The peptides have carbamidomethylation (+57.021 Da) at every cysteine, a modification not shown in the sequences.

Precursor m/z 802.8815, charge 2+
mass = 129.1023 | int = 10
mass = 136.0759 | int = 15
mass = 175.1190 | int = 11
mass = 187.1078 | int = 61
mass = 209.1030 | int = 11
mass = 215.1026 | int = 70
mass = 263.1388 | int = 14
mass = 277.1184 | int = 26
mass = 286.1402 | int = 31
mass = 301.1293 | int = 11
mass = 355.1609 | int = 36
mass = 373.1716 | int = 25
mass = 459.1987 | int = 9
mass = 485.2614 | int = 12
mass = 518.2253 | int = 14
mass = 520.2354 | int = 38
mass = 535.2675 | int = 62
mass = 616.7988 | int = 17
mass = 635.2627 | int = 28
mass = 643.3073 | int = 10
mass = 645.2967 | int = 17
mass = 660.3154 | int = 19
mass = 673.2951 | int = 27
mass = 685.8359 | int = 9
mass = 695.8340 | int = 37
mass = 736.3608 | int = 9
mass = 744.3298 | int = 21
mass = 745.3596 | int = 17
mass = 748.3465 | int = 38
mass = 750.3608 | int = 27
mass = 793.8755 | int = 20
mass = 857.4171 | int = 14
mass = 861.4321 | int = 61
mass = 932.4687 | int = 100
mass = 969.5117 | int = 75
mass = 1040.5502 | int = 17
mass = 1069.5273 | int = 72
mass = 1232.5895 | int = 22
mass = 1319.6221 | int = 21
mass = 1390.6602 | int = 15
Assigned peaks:
- imm Y, 136.0759
- a2, 187.1078
- int HA, 209.1030
- b2, 215.1026
- b3, 286.1402
- int YH, 301.1293
- b4-H2O, 355.1609
- b4, 373.1716
- int ASYH, 459.1987
- b5-H2O, 518.2253
- y4, 520.2354
- y9^2, 535.2675
- y10^2, 616.7988
- y5, 635.2627
- a6, 645.2967
- y11^2, 660.3154
- b6, 673.2951
- b12^2, 685.8359
- y12^2, 695.8340
- y13-H2O^2, 736.3608
- b7, 744.3298
- y6, 748.3465
- b13^2, 750.3608
- precursor-H2O^2, 793.8755
- b8, 857.4171
- y7, 861.4321
- y8, 932.4687
- y9, 1069.5273
- y10, 1232.5895
- y11, 1319.6221
- y12, 1390.6602
Assignment: DVASYHALLDREES
How sure: confident, 99%
Modifications: none; Theoretical neutral mass: 1603.7478 Da; Error: +0.4 ppm; Intensity explained: 83%; Bonds covered: 11 of 13; From protein: Phakinin (BFSP2, Q28177); Protein's organism: Bos taurus; Neutral mass: 1603.748 Da; Specificity: one end was not made by the enzyme; Order not fixed by the main ion series: D1-V2, R11-E12

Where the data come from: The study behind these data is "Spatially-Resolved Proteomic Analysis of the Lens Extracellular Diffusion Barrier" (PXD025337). The sample under study is from Bos taurus. The sample: material: lens cortex (laser capture microdissected). Digestion was done with trypsin. The instrument in this experiment was Q Exactive Plus; ions were fragmented by HCD.